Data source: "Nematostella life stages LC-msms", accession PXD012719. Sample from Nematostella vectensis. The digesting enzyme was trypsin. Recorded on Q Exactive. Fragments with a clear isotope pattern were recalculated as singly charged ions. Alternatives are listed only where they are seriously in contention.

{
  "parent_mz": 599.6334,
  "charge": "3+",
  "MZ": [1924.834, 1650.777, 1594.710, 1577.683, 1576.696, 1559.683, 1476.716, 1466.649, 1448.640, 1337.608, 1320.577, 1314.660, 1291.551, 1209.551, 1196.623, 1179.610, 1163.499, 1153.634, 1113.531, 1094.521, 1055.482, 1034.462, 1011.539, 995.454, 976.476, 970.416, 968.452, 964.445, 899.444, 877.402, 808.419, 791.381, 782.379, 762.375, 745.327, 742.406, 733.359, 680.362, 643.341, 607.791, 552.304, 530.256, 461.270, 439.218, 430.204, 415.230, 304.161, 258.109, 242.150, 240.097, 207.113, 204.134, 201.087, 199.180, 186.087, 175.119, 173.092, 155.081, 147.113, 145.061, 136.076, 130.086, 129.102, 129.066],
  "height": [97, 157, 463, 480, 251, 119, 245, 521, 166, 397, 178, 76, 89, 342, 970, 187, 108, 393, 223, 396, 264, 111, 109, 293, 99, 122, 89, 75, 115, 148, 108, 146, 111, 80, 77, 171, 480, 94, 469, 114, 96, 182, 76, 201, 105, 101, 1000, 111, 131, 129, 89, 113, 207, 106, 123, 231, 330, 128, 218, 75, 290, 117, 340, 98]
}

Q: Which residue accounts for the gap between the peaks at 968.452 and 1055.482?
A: The step is 87.030; serine (S) has residue mass 87.032 and matches it.

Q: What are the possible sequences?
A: {"KSQGEIVSC[Carbamidomethyl]QQIYEK": "99%"}

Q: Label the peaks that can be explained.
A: 147.113 y1; 439.218 y3; 552.304 y4; 680.362 y5; 808.419 y6; 968.452 y7; 1055.482 y8; 791.381 y13^2; 530.256 b5; 643.341 b6; 742.406 b7; 1650.777 b14; 129.102 y1-H2O; 130.086 y1-NH3; 782.379 y13-H2O^2; 136.076 Y immonium

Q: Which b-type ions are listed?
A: b5, b6, b7 and b14.

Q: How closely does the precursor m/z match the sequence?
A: The calculated value is m/z 599.6331, and the resulting error is +0.5 ppm.